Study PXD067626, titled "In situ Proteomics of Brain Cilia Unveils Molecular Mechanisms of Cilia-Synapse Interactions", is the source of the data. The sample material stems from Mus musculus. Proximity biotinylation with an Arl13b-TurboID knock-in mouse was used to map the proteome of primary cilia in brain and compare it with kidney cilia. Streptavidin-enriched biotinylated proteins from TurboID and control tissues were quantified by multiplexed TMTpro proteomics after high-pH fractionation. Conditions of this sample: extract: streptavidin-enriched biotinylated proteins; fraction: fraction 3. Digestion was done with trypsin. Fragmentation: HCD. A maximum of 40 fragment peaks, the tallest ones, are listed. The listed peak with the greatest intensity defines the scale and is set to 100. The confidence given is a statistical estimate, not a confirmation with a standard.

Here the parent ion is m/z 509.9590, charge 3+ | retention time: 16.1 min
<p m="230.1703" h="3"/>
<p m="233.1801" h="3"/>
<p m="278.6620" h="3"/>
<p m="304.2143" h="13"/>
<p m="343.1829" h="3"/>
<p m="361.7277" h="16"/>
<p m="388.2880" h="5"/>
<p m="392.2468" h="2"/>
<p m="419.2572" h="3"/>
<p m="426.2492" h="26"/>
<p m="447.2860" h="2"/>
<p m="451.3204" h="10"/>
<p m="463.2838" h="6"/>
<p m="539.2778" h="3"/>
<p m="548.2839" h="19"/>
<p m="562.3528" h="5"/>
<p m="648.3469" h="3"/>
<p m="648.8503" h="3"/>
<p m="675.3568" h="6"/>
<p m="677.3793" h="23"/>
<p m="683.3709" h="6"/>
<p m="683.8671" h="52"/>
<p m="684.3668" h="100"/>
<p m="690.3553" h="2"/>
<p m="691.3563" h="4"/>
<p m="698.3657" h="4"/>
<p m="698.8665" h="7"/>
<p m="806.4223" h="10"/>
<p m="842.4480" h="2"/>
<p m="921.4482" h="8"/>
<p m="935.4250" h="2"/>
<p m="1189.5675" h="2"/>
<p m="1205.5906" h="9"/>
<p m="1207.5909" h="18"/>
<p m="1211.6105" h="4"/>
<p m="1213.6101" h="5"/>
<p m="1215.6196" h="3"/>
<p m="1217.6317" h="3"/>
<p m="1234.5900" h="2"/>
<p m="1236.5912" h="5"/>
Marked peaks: 451.32 (y1 +K[+304.2071]), 304.21 (y2++ +R), 361.73 (y3++ +D), 426.25 (y4++ +E), 392.25 (b1 +[+304.2071]-S), 463.28 (b2 +A), 562.35 (b3 +V), 677.38 (b4 +D), 806.42 (b5 +E), 921.45 (b6 +D), 539.28 (b7++ +R)
Leading candidate: [+304.2071]-SAVDEDRK[+304.2071] [0.99]
Monoisotopic mass: 1526.8550 Da | Precursor mass error: +0.1 ppm | Backbone bonds with an ion: 7 of 7 | Neutral mass: 1526.855 Da